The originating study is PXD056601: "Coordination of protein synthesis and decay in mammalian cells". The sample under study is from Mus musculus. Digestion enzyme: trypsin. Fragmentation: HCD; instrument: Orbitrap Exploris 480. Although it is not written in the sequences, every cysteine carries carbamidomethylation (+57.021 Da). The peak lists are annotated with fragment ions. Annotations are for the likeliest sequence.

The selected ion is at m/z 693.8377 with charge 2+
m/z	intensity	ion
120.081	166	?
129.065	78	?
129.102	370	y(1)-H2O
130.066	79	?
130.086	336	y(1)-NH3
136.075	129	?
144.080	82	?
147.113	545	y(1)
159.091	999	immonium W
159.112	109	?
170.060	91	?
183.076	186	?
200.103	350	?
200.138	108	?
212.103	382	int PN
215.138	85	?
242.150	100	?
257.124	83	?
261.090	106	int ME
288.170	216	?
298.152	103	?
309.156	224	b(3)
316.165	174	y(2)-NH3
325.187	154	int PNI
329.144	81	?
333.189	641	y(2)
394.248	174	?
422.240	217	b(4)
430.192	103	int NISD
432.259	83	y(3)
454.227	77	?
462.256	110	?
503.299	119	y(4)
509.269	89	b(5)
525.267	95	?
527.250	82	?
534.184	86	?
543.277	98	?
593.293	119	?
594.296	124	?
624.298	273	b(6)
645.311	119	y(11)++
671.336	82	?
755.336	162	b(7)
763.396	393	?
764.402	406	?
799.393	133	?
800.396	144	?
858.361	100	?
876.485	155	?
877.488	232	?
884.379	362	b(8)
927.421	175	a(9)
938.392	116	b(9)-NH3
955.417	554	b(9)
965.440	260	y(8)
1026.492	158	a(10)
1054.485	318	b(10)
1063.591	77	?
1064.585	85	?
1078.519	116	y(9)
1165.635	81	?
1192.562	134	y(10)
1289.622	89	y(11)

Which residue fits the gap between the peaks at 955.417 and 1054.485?
gap=99.068; residue=valine (V); residue mass=99.068

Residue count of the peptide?
12 residues in total.

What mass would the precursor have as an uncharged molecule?
1385.661 Da, calculated as (m/z − 1.00728) × 2.

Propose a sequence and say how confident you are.
PPNISDMEAVWK (almost certain)

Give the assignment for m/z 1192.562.
m/z 1192.562 represents y(10), namely the last 10 residues (NISDMEAVWK), charge 1+.

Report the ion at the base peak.
For m/z 159.091, the assignment is immonium W: the immonium ion of tryptophan.

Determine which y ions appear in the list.
y1, y2, y3, y4, y8, y9, y10 and y11.